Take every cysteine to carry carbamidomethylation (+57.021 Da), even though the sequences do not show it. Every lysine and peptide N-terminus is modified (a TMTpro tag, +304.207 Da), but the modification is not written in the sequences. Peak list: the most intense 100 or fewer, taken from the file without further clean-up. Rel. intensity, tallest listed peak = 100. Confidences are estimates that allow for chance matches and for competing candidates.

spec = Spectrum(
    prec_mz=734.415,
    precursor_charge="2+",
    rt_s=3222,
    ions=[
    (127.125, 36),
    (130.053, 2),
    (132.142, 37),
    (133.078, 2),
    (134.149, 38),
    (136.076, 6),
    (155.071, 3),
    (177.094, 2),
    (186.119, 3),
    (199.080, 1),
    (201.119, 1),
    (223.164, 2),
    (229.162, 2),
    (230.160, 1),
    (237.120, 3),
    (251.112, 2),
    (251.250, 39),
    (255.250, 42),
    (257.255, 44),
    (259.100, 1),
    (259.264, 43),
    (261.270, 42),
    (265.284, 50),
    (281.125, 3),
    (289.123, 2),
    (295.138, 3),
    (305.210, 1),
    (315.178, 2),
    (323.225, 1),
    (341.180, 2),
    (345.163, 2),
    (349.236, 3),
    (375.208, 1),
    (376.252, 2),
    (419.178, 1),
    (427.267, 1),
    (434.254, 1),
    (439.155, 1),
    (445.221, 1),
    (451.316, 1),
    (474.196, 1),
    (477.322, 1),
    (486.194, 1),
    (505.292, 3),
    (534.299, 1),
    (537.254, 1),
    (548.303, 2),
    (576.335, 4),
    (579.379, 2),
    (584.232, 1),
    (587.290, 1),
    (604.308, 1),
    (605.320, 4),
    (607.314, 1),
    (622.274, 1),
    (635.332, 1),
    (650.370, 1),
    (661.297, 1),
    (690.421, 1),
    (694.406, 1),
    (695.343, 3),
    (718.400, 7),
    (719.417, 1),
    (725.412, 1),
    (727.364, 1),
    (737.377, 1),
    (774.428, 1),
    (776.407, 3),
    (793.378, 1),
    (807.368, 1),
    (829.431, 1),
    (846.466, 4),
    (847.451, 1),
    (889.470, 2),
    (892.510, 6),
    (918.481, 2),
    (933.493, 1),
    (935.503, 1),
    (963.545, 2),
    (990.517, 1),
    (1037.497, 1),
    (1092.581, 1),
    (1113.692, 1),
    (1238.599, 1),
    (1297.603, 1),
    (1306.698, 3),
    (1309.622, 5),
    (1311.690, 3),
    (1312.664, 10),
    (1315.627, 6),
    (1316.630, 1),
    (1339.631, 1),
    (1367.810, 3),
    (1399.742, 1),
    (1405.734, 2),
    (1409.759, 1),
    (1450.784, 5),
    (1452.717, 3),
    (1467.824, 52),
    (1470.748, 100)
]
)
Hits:
- AEAPTDQK (confidence 0.90)
PTMs: only the fixed ones | Share of listed intensity explained: 27% | Backbone bonds with an ion: 6 of 7 | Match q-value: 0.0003 | Observed mass: 1466.815 Da | Order not fixed by the main ion series: P4-T5
Identified fragments: reporter at 127.125, reporter at 132.142, reporter at 134.149, b1+ at 376.252, y1+ at 451.316, b2+ at 505.292, b3+ at 576.335, y2+ at 579.379, y3+ at 694.406, precursor-H2O++ at 725.412, b5+ at 774.428, b6+ at 889.470, y5+ at 892.510, y6+ at 963.545, y7+ at 1092.581, precursor+ at 1467.824

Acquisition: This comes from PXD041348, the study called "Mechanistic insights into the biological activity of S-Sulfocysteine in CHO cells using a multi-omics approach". The sample was taken from Cricetulus griseus. Experimental condition: run type: fraction series; strain: CHO-K1 GS; material: cells; extract: tryptic peptides, high pH reversed-phase fraction; fraction: fraction 1. Digestion: trypsin. The instrument was timsTOF Pro.